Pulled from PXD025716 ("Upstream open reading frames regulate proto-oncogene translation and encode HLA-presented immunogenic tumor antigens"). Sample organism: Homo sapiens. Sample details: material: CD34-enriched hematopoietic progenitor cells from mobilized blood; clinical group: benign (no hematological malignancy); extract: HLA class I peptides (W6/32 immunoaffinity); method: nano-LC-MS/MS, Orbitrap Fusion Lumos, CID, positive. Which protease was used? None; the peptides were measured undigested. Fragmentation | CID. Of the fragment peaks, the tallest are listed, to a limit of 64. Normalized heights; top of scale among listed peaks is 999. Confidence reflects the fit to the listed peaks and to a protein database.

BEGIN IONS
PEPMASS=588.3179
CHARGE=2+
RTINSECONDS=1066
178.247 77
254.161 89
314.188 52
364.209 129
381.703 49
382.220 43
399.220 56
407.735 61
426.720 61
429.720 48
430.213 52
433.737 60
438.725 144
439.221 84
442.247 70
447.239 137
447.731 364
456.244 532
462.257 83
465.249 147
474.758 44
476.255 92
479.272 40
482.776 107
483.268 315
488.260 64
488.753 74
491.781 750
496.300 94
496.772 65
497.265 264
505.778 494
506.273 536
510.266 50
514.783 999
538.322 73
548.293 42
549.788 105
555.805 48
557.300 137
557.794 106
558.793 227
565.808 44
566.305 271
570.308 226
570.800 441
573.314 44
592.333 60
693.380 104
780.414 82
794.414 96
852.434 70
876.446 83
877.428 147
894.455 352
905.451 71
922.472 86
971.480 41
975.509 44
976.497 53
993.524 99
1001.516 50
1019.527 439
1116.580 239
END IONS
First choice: RPQRATSNVF
ID confidence: 99%
Not ruled out: none in contention
Modified residues: none | Molecular formula: C50H82N18O15 | Precursor error: +0.5 ppm | Bonds covered: 7 of 9 | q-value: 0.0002 | Residues the ladder does not order: A5-S7
Peaks accounted for: 254.161 -> b2; 364.209 -> b3-H2O; 382.220 -> b3; 399.220 -> b7^2; 447.239 -> b8-H2O^2; 447.731 -> b8-NH3^2; 456.244 -> b8^2; 496.772 -> b9-H2O^2; 497.265 -> b9-NH3^2; 505.778 -> b9^2; 510.266 -> y9^2; 538.322 -> b4; 592.333 -> b5-NH3; 693.380 -> b6-NH3; 780.414 -> b7-NH3; 794.414 -> y7; 894.455 -> b8-NH3; 905.451 -> y8-NH3; 922.472 -> y8; 993.524 -> b9-NH3; 1001.516 -> y9-H2O; 1019.527 -> y9